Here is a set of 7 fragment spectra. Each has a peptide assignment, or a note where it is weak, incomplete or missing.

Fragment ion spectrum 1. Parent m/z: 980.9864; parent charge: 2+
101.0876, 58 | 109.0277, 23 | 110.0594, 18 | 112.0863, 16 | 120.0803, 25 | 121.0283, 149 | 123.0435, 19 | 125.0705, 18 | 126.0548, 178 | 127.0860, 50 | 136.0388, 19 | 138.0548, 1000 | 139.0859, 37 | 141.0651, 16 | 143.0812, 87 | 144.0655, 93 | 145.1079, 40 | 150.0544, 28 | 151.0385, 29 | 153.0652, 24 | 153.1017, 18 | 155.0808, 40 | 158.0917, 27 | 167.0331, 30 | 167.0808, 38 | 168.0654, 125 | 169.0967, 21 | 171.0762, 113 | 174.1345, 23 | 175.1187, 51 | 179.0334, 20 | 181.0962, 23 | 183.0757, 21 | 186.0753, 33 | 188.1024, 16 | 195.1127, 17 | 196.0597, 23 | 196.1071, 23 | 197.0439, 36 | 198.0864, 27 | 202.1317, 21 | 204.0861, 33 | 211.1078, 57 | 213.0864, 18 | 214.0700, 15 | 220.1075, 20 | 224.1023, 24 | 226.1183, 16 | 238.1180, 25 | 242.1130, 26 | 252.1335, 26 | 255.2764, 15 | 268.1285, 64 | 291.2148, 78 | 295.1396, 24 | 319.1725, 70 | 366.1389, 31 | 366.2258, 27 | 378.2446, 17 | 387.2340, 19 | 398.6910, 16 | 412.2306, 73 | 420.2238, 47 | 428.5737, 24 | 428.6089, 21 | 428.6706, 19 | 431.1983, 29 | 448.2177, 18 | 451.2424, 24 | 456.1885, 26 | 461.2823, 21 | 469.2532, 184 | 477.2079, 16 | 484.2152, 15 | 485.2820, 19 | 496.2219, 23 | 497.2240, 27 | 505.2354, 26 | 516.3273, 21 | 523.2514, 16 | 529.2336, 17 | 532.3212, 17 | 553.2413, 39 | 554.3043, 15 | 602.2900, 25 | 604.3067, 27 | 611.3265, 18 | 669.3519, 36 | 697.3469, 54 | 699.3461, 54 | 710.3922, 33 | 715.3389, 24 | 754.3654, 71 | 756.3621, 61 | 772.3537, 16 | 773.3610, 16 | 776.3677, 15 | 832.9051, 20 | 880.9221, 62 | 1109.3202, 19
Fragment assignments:
175.1187	y1+
319.1725	y3+
448.2177	y4+
505.2354	y5+
602.2900	y6+
699.3461	y7+
756.3621	y8+
604.3067	y13++
202.1317	b1+
412.2306	b3+
469.2532	b4+
697.3469	b6+
754.3654	b7+
158.0917	y1-NH3+
451.2424	b4-H2O+
174.1345	a1+
669.3519	a6+
112.0863	Imm-R-NH3
145.1079	cleaved tag
Suggested sequence: [iTRAQ4plex]-GPP[Oxidation]GPMGPP[Oxidation]GLAGPPGESGR
ID confidence: 65%

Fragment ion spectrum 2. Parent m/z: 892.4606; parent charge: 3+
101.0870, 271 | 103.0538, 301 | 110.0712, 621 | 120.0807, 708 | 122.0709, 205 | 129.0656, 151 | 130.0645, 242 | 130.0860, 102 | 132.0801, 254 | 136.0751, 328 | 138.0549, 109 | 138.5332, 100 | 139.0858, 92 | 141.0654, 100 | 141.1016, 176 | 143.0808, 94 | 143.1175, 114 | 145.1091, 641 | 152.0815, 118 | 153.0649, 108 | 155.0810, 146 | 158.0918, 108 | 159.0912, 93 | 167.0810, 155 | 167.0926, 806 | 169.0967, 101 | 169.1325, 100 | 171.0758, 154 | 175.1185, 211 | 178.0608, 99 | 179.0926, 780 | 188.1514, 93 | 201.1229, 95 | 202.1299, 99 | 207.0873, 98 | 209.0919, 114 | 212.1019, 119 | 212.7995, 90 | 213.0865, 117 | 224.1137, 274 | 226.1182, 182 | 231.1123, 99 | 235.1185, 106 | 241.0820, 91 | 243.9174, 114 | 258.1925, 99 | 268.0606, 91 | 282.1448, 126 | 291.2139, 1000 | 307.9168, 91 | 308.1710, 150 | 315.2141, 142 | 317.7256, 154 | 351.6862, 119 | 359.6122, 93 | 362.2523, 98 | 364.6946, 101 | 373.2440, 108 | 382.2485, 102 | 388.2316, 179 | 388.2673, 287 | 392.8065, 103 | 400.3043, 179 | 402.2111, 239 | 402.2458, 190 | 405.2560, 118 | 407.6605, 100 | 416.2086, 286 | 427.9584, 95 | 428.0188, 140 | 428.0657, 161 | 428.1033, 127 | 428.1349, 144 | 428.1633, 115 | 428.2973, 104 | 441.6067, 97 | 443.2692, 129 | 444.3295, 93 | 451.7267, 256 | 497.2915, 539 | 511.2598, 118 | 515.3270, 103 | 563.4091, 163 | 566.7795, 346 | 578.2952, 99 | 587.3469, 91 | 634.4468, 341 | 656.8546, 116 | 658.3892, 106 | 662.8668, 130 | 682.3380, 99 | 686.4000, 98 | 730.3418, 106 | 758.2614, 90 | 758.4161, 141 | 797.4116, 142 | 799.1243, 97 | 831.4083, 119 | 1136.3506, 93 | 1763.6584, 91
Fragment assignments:
291.2139	y1+
563.4091	y2+
634.4468	y3+
317.7256	y3++
382.2485	y4++
497.2915	y6++
656.8546	y9++
258.1925	b1+
308.1710	b3++
351.6862	b4++
831.4083	b5+
416.2086	b5++
451.7267	b6++
682.3380	b10++
373.2440	y4-H2O++
566.7795	b8-H2O++
110.0712	Imm-H
120.0807	Imm-F
136.0751	Imm-Y
145.1091	cleaved tag
Suggested sequence: [iTRAQ4plex]-LYH[Carbamidomethyl]SEAFTVNFGDTEEAK[iTRAQ4plex]K[iTRAQ4plex]
ID confidence: 70%

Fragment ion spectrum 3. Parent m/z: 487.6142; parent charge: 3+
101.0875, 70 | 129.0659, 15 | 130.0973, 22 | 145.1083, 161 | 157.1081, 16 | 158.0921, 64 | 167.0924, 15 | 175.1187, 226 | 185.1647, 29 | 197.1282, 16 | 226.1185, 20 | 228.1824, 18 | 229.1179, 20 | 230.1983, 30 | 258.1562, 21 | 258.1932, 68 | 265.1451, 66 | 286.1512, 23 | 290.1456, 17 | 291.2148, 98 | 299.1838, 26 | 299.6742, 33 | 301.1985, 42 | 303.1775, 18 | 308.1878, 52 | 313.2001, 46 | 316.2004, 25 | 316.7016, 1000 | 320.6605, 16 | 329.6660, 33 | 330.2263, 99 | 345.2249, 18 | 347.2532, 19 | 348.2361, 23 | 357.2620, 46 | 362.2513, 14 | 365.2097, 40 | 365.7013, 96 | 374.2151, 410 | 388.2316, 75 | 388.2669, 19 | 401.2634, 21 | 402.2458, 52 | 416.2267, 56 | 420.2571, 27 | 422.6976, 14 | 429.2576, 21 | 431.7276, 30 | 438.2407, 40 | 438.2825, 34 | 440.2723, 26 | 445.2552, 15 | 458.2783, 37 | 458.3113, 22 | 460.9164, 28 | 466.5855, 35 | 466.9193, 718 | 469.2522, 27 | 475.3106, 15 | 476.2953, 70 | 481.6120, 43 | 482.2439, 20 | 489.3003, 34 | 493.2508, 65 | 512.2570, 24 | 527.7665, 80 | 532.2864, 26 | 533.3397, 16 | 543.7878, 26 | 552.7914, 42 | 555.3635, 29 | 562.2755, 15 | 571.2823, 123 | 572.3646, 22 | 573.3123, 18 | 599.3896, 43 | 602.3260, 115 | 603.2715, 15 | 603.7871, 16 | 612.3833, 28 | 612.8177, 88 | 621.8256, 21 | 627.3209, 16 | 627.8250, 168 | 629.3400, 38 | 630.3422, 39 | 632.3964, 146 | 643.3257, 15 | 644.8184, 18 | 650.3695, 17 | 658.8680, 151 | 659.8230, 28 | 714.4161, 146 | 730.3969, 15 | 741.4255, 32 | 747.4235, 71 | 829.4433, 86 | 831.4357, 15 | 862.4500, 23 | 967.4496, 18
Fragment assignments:
175.1187	y1+
303.1775	y2+
632.3964	y4+
316.7016	y4++
747.4235	y5+
374.2151	y5++
862.4500	y6+
431.7276	y6++
552.7914	y8++
602.3260	y9++
258.1932	b1+
357.2620	b2+
599.3896	b4+
714.4161	b5+
829.4433	b6+
157.1081	y1-H2O+
158.0921	y1-NH3+
286.1512	y2-NH3+
308.1878	y4-NH3++
730.3969	y5-NH3+
365.7013	y5-NH3++
543.7878	y8-H2O++
230.1983	a1+
458.3113	a3+
481.6120	parent-H2O+++
229.1179	int. VE
330.2263	int. GK[iTRAQ4plex]
401.2634	int. K[iTRAQ4plex]Q
445.2552	int. N[Deamidated]GK[iTRAQ4plex]
573.3123	int. N[Deamidated]GK[iTRAQ4plex]Q
145.1083	cleaved tag
Suggested sequence: [iTRAQ4plex]-LVEIDN[Deamidated]GK[iTRAQ4plex]QR
ID confidence: 99%

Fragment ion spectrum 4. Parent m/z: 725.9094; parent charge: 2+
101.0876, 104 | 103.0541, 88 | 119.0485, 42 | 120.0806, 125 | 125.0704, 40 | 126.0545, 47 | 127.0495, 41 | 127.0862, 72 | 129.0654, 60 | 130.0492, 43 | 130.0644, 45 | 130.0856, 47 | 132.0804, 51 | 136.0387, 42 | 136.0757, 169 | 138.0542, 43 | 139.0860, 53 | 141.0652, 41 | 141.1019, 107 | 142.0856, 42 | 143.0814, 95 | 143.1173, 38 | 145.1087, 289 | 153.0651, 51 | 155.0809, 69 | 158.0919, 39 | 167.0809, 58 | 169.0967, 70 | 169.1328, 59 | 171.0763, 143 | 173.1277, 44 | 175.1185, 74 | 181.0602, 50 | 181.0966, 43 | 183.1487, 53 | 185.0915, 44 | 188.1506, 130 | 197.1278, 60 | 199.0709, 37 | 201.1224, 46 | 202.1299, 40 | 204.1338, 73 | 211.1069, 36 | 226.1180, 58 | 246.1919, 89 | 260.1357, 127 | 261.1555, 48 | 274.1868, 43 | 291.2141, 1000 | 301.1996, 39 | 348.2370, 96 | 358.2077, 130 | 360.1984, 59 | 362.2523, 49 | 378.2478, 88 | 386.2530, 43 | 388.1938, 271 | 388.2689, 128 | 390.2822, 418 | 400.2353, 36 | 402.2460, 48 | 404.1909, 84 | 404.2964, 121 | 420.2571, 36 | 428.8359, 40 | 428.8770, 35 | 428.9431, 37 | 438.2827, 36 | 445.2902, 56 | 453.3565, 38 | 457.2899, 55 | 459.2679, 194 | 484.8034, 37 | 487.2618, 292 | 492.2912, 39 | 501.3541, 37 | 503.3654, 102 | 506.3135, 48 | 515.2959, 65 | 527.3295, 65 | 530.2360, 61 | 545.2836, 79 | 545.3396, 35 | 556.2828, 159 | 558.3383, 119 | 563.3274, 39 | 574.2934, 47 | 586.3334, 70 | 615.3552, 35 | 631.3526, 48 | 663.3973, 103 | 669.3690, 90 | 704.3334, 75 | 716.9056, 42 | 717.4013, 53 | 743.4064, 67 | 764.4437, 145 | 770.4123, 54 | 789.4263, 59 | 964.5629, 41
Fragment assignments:
291.2141	y1+
390.2822	y2+
503.3654	y3+
663.3973	y4+
764.4437	y5+
964.5629	y7+
260.1357	b1+
388.1938	b2+
487.2618	b3+
574.2934	b4+
274.1868	y1-NH3+
556.2828	b4-H2O+
669.3690	b5-H2O+
770.4123	b6-H2O+
360.1984	a2+
459.2679	a3+
716.9056	parent-H2O++
717.4013	parent-NH3++
145.1087	cleaved tag
Suggested sequence: [iTRAQ4plex]-N[Deamidated]QVSLTC[Carbamidomethyl]LVK[iTRAQ4plex]
ID confidence: 99%

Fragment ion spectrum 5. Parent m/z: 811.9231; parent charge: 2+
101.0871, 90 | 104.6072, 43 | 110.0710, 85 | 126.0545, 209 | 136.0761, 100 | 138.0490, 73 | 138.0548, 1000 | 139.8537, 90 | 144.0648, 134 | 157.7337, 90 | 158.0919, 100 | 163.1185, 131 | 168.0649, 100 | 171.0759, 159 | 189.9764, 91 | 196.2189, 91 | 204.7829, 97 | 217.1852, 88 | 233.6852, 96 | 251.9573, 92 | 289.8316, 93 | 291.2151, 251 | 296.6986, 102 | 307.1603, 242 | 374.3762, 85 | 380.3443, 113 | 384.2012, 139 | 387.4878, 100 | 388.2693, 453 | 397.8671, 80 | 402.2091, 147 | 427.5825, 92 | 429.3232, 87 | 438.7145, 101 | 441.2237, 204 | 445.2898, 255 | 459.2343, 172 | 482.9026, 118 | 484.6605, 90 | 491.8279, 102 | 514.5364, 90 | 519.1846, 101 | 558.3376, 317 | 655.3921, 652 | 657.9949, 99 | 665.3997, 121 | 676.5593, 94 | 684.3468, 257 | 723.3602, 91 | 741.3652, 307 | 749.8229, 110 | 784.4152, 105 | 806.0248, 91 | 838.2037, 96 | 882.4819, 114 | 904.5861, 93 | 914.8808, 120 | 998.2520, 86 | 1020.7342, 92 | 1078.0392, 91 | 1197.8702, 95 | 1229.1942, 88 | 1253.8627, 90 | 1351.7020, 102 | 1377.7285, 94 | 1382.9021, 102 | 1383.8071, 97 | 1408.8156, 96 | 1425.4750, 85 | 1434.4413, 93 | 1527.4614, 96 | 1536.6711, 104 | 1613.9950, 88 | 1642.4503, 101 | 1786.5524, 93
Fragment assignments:
291.2151	y1+
388.2693	y2+
445.2898	y3+
558.3376	y4+
655.3921	y5+
882.4819	y8+
402.2091	b3+
459.2343	b4+
684.3468	b6+
741.3652	b7+
384.2012	b3-H2O+
441.2237	b4-H2O+
723.3602	b7-H2O+
Suggested sequence: [iTRAQ4plex]-GP[Oxidation]SGPQGP[Oxidation]GGPP[Oxidation]GPK[iTRAQ4plex]
ID confidence: 70%

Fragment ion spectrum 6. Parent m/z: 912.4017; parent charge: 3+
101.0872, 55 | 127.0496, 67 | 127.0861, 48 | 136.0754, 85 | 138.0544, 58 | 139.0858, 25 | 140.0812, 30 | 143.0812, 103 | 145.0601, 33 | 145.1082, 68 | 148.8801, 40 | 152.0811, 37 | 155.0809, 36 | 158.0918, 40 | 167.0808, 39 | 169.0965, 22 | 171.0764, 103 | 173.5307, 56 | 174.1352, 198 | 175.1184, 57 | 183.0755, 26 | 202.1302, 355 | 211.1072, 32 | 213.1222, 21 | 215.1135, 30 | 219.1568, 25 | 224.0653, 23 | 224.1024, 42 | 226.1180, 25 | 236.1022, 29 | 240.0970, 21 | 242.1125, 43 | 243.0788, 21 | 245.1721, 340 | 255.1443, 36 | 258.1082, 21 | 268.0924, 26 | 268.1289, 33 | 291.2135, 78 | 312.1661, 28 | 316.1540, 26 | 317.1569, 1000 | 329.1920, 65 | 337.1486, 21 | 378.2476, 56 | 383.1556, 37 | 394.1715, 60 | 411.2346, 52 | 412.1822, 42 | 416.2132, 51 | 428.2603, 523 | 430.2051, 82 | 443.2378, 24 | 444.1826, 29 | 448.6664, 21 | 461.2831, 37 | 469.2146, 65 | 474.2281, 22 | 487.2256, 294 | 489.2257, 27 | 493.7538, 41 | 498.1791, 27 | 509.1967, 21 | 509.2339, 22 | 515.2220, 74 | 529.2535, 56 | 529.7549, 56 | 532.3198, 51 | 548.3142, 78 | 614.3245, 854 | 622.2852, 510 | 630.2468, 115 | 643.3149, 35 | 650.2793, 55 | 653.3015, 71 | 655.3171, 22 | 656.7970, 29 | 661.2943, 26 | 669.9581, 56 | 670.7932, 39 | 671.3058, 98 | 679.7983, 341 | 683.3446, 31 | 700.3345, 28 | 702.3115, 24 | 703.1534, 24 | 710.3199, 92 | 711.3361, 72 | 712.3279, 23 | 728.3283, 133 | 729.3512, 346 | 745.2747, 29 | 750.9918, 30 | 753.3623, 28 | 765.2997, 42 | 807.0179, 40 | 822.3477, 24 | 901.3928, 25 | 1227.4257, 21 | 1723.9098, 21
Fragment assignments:
175.1184	y1+
329.1920	y3+
428.2603	y4+
614.3245	y6+
729.3512	y7+
901.3928	y9+
529.2535	y10++
622.2852	y12++
679.7983	y13++
822.3477	y16++
807.0179	y25+++
202.1302	b1+
317.1569	b2+
430.2051	b3+
487.2256	b4+
671.3058	b6+
728.3283	b7+
158.0918	y1-NH3+
255.1443	y2-NH3+
312.1661	y3-NH3+
411.2346	y4-NH3+
711.3361	y7-H2O+
712.3279	y7-NH3+
670.7932	y13-H2O++
469.2146	b4-H2O+
653.3015	b6-H2O+
710.3199	b7-H2O+
174.1352	a1+
643.3149	a6+
700.3345	a7+
127.0496	int. SG-H2O
127.0861	int. GP-CO
143.0812	int. P[Oxidation]G-CO
145.0601	int. SG
155.0809	int. GP
171.0764	int. P[Oxidation]G
211.1072	int. PP[Oxidation]
224.1024	int. GPS-H2O
242.1125	int. GPS
268.1289	int. P[Oxidation]GP
383.1556	int. DP[Oxidation]GP
412.1822	int. P[Oxidation]GPSG
444.1826	int. RGDD
498.1791	int. PP[Oxidation]GDD
509.2339	int. P[Oxidation]GPSGP
145.1082	cleaved tag
529.7549	y10++ 13C
Suggested sequence: [iTRAQ4plex]-GDP[Oxidation]GPSGPP[Oxidation]GPP[Oxidation]GDDGERGDDGEVGPR
ID confidence: 65%

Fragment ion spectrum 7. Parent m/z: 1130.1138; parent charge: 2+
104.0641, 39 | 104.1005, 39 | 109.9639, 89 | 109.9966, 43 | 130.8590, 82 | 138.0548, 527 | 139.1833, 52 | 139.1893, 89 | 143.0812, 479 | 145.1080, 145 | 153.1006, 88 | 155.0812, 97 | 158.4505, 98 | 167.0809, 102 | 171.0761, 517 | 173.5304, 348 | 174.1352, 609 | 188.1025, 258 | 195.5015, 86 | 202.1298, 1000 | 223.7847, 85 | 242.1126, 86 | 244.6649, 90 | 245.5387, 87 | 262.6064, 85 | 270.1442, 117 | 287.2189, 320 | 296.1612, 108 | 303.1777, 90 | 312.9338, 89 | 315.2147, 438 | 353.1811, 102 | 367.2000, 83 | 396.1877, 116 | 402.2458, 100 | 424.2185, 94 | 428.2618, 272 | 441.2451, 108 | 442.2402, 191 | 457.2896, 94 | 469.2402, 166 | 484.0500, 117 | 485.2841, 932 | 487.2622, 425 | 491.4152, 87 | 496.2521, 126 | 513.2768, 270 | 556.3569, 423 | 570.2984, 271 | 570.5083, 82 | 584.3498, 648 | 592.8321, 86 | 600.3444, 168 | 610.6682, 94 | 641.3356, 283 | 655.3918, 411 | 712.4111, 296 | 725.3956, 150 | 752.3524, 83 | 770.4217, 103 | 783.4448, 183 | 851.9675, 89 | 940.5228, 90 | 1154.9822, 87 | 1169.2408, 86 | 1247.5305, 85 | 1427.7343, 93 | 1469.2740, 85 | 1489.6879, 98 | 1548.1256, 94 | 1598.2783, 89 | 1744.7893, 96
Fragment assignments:
303.1777	y3+
513.2768	y5+
570.2984	y6+
641.3356	y7+
202.1298	b1+
315.2147	b2+
428.2618	b3+
485.2841	b4+
584.3498	b5+
655.3918	b6+
712.4111	b7+
783.4448	b8+
496.2521	y5-NH3+
174.1352	a1+
287.2189	a2+
457.2896	a4+
556.3569	a5+
143.0812	int. P[Oxidation]G-CO
155.0812	int. GP
171.0761	int. P[Oxidation]G
242.1126	int. P[Oxidation]GA
270.1442	int. P[Oxidation]GV
469.2402	int. P[Oxidation]GVAGA
145.1080	cleaved tag
Suggested sequence: [iTRAQ4plex]-GLP[Oxidation]GVAGAVGEP[Oxidation]GPLGIAGPP[Oxidation]GAR
ID confidence: 65%

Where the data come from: Source organism: Homo sapiens. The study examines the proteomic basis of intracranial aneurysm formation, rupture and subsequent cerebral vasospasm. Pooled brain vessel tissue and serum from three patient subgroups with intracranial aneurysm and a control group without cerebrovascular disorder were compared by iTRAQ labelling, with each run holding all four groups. Sample details: material: brain vessel tissue; groups in itraq mix: control and three intracranial aneurysm subgroups (pooled). Proteolysis was carried out with trypsin. Fragmentation: HCD; instrument: LTQ Orbitrap.